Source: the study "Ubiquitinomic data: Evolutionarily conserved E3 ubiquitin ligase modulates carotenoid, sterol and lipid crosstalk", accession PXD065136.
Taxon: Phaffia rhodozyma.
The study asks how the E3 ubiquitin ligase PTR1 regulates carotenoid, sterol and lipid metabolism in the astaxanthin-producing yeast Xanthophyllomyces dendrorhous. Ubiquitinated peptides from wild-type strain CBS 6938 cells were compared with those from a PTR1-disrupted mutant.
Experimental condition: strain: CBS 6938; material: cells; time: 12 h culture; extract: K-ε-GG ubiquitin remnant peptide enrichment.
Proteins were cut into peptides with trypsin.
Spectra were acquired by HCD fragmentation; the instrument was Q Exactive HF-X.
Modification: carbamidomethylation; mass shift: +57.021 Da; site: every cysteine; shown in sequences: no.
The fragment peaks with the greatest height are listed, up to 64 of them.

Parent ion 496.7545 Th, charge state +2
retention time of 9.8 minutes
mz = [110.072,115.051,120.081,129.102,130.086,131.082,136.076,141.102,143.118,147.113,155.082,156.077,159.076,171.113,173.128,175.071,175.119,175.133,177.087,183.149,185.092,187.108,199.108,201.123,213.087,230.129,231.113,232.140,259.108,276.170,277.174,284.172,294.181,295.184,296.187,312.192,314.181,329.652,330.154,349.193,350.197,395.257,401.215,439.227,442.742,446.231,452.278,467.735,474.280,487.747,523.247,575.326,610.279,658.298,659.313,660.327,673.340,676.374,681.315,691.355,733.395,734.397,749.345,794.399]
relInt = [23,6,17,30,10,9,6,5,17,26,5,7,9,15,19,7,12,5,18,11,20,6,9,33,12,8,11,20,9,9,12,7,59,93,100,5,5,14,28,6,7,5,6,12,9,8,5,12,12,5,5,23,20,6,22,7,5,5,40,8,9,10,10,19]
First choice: TPIASSSSSR
ID confidence: 99%
Mods: none
Chemical formula: C39H69N13O17
Calculated monoisotopic mass: 991.4934 Da
Precursor mass error: +1.0 ppm
Matched intensity: 20%
Bonds covered: 6 of 9
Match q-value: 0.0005
Protein: Uncharacterized protein (A0A0F7SS12)
Location: 274-283
Observed mass: 991.494 Da
Annotation:
m/z 171.113: a2
m/z 175.119: y1
m/z 199.108: b2
m/z 294.181: b3-H2O
m/z 312.192: b3
m/z 446.231: y9²⁺
m/z 487.747: precursor-H2O²⁺
m/z 523.247: y5
m/z 610.279: y6
m/z 681.315: y7
m/z 794.399: y8